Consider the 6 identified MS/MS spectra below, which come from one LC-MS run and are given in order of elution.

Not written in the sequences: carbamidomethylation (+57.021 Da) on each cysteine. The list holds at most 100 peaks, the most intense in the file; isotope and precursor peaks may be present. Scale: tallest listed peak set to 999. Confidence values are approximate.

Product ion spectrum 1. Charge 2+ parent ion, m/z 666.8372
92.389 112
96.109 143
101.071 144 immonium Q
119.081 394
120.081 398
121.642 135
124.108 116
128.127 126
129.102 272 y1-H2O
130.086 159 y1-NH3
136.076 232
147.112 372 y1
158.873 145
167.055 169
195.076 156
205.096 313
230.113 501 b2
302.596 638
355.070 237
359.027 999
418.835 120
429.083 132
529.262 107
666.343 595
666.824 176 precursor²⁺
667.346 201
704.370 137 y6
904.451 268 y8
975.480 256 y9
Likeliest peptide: TQQAAEDLVETK [strong, 90%]

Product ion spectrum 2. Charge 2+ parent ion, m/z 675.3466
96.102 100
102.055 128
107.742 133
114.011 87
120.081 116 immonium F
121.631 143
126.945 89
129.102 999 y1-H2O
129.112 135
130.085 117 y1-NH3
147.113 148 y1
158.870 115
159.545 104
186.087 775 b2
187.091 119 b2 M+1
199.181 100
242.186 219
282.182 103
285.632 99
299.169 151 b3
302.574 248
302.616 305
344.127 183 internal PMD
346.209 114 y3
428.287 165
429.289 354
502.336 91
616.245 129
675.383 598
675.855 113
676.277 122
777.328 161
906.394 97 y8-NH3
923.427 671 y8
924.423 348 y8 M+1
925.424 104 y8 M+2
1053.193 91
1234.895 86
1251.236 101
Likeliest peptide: ANLKPMDSFAQK [strong, 90%]

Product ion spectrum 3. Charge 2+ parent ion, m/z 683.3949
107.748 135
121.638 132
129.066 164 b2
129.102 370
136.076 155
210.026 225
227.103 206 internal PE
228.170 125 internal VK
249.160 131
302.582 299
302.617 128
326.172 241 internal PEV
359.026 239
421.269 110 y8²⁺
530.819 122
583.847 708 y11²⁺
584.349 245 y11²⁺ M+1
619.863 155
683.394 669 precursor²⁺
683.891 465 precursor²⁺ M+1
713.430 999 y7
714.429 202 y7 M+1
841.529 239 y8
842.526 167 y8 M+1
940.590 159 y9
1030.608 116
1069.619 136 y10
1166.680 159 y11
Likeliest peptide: GAAPEVKPTGIIGR [strong, 90%]

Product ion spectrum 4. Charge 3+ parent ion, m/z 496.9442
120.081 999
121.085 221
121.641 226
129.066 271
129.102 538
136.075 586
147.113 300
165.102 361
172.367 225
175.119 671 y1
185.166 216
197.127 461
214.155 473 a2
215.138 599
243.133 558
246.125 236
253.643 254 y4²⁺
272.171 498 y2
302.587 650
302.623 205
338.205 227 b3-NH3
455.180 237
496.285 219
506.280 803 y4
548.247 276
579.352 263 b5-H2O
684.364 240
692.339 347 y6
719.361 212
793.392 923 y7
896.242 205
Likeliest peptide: QILELVTGEPHPR [strong, 90%]

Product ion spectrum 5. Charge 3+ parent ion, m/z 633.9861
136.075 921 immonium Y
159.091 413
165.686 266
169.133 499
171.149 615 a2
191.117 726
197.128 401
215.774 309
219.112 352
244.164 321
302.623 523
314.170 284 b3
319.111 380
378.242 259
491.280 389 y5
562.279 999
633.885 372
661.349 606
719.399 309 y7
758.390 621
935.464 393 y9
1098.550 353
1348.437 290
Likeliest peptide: VVDVGNFAYTDLDGSVTK [strong, 90%]

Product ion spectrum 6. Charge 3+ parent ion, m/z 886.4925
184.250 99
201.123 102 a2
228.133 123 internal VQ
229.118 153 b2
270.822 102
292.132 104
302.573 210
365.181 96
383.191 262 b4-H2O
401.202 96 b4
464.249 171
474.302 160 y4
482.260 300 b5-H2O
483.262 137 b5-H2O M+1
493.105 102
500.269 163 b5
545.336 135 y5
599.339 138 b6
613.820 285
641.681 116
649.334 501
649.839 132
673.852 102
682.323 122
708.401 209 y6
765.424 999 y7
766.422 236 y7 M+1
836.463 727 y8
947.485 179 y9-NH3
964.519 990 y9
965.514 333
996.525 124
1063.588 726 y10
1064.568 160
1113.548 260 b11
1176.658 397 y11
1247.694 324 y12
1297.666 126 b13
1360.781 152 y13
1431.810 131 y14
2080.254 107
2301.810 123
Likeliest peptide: EVATVVQGNTNIALALVQAGYASVIR [very strong, 99%]

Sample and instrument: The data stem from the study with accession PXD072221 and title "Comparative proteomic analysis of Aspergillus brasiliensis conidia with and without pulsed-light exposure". The sample under study is from Aspergillus brasiliensis CBS 101740. Sample conditions: strain: CBS 101740; material: conidia; treatment: untreated control; dose: 0 J/cm2. The proteins had been digested by trypsin. Spectra from Q Exactive HF.